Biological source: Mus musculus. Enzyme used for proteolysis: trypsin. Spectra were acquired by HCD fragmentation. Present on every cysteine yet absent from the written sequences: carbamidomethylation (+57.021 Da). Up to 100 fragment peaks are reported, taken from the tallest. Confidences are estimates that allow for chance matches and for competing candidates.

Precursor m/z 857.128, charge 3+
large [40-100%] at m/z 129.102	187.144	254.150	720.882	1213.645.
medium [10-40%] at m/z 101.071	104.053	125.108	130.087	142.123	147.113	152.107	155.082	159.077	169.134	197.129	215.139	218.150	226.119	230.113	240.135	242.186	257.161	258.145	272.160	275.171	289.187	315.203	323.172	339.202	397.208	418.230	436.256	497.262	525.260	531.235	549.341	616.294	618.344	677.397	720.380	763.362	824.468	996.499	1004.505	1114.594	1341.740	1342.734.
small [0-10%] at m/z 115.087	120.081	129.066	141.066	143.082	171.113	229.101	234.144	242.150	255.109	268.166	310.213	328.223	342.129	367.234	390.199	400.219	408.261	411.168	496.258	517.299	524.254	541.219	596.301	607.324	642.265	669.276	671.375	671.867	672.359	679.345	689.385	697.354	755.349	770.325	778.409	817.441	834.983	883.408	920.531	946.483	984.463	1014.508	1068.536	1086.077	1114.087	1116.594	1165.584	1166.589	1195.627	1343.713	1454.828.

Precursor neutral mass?
Taking the proton mass 1.00728 off the m/z and then multiplying by 3 gives 2568.362 Da.

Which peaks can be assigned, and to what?
y1-H2O 129.102
y12 1213.645
b3-H2O 254.150
a2 187.144
b2 215.139
y1 147.113
b2-H2O 197.129
b3 272.160
y3 289.187
y4 418.230
y2 218.150
y1-NH3 130.087
y13 M+1 1342.734
Q immonium 101.071
int. TGA 230.113
int. PGLE 397.208
y23++ M+1 1114.594
y6 618.344
y13 1341.740
y12++ 607.324
b5 400.219
y8 817.441
y16++ 834.983
y9 946.483
y11 1116.594
y7 689.385
y14 1454.828
b12-H2O 984.463
b10-H2O 770.325
y13++ 671.375
int. ITL 328.223
int. PGL 268.166
int. PGLEQA 596.301
y12-H2O 1195.627
b11-H2O 883.408
y7-NH3 672.359
int. ITL-H2O 310.213
y23++ 1114.087
y5 517.299

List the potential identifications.
* LTGAGGGGCGITLLKPGLEQATVEAAK | almost certain, 99%
Likely co-fragmented peptide: AAMPPQIIQFPEDQK [z=2] - b2 143.082, y2 275.171, y3 390.199, y5 616.294, y6 763.362, y8 1004.505